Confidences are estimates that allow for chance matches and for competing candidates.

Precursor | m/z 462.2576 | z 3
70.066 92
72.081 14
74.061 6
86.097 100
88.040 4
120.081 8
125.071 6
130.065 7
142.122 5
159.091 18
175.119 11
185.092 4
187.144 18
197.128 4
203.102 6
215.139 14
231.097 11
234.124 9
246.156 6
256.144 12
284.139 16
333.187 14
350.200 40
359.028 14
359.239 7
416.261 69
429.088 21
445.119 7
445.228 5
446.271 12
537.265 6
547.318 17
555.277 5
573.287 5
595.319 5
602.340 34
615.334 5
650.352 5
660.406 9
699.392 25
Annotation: 70.07 P immonium, 74.06 T immonium, 86.10 L/I immonium, 159.09 W immonium, 175.12 y1, 185.09 int. TT-18, 187.14 a2, 197.13 b2-18, 203.10 int. TT, 215.14 b2, 231.10 int. TE, 246.16 y2, 256.14 int. PW-28, 284.14 int. PW, 350.20 y6^2, 359.24 y3, 416.26 y4, 445.23 b4, 602.34 y5, 615.33 b6, 699.39 y6
First choice: ITTELGAPWGLAR (very high)
Theoretical neutral mass: 1383.7510 Da
Precursor mass error: -0.1 ppm
Cleavages seen: 9 of 12
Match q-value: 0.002
Source protein: Cerevisin (CNAG_04625, J9W0L4)
Position in protein: 155-167
Taxon: Cryptococcus neoformans
Termini: one end was not made by the enzyme

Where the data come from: Taxonomy: Cryptococcus neoformans VNI. Conditions of this sample: strain: clinical isolate 2807 (VNI); material: cytoplasmic protein extract of yeast cells; medium: minimal medium. Proteins were subjected to digestion with trypsin. Analysis was carried out on Q Exactive HF.